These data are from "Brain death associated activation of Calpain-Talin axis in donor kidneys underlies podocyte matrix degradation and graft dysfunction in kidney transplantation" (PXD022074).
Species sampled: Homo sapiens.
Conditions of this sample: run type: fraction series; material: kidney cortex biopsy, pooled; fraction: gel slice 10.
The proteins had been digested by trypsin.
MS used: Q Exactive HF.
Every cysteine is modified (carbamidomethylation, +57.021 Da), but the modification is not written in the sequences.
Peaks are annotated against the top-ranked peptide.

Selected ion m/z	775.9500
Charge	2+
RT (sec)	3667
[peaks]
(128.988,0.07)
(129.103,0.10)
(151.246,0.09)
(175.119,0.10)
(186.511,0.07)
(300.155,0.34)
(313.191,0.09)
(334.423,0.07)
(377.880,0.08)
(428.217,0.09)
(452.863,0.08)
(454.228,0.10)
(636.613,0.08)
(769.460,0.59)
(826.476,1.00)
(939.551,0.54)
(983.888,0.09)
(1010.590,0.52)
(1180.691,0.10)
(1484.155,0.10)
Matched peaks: 175.119 is y1; 300.155 is b3; 428.217 is b5; 769.460 is y7; 826.476 is y8; 939.551 is y9; 1010.590 is y10; 1180.691 is y12
Likeliest peptide: ALDAGLALGPSSPLLR
Estimated confidence: 99%
Other candidates: none
Mods: none
Chemical formula: C69H119N19O21
Calculated monoisotopic mass: 1549.8828 Da
Matched intensity: 77%
Organism: Homo sapiens
Residues the ladder does not order: A1-D3, P10-L15